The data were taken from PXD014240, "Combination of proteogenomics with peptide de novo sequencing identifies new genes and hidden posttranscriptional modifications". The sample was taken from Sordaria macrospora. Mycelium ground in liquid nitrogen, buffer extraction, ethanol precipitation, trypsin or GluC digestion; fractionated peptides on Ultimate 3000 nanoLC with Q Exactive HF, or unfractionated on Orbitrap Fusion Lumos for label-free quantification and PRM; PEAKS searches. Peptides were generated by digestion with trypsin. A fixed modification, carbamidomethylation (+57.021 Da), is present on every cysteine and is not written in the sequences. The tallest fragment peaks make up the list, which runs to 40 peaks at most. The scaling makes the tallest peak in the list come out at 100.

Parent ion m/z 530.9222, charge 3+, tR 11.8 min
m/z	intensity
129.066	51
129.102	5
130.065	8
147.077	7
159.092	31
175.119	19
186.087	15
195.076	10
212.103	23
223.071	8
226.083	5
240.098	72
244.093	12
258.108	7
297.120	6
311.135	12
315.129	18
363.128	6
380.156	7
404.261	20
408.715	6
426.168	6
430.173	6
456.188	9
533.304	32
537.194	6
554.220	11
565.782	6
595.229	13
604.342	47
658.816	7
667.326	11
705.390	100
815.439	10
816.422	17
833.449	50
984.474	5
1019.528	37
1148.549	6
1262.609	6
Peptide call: EQANEWQTAETKR
How sure: almost certain, 99%
Calculated mass: 1589.7434 Da
Share of listed intensity explained: 77%
Backbone bonds with an ion: 9 of 12
Protein: Uncharacterized protein (SMACR_01977, A0A8S8ZPR4)
Residues: 373-385
Taxon: Sordaria macrospora
Precursor neutral mass: 1589.745 Da
Matched peaks: y6+ = 705.390, b2-H2O+ = 240.098, y7+ = 833.449, y5+ = 604.342, y8+ = 1019.528, y4+ = 533.304, imm. W = 159.092, y3+ = 404.261, y1+ = 175.119, int ANE = 315.129, y7-NH3+ = 816.422, int AN = 186.087, int NE = 244.093, b3-H2O+ = 311.135, y11++ = 667.326, b5-H2O+ = 554.220, y7-H2O+ = 815.439, b2+ = 258.108, y11-NH3++ = 658.816, y7-NH3++ = 408.715, y10+ = 1262.609, y9-H2O++ = 565.782, int ANE-H2O = 297.120, int NEW = 430.173, int NE-H2O = 226.083